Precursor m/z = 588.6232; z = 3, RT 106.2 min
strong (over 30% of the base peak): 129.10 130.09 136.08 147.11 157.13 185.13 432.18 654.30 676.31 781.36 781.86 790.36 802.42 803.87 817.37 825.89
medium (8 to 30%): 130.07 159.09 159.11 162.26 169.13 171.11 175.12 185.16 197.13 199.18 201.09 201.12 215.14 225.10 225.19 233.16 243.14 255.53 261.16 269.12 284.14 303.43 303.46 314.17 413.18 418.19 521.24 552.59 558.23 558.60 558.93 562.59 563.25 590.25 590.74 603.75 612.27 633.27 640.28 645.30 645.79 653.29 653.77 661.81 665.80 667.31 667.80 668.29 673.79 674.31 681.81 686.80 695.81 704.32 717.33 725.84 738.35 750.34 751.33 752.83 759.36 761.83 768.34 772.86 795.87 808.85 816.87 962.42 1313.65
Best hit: LAEVPWEVPTETINK and a calcium ion in place of two protons (+37.947 Da), position not fixed by the fragments
How sure: 90%
Organism: Bacillus atrophaeus
Interpreted peaks: 129.10 is y1-H2O, 130.09 is y1-NH3, 147.11 is y1, 157.13 is a2, 159.09 is imm. W, 169.13 is internal-VP-CO, 185.13 is b2, 197.13 is internal-VP, 201.09 is internal-AE, 215.14 is internal-TI, 261.16 is y2, 284.14 is internal-PW, 314.17 is b3, 667.31 is y11-H2O++, 667.80 is y11-NH3++, 676.31 is y11++, 717.33 is y12-NH3++, 725.84 is y12++, 781.36 is y13-H2O++, 781.86 is y13-NH3++, 790.36 is y13++, 802.42 is y7, 816.87 is y14-H2O++, 817.37 is y14-NH3++, 825.89 is y14++, 962.42 is b8

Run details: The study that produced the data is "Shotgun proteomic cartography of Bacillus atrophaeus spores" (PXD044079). Biological source: Bacillus atrophaeus ATCC 9372. Recorded for this sample: strain: ATCC 9372; material: spores; extract: SDS-PAGE single band, trypsin digest. Protein cleavage by trypsin. Spectrometer: Q Exactive HF.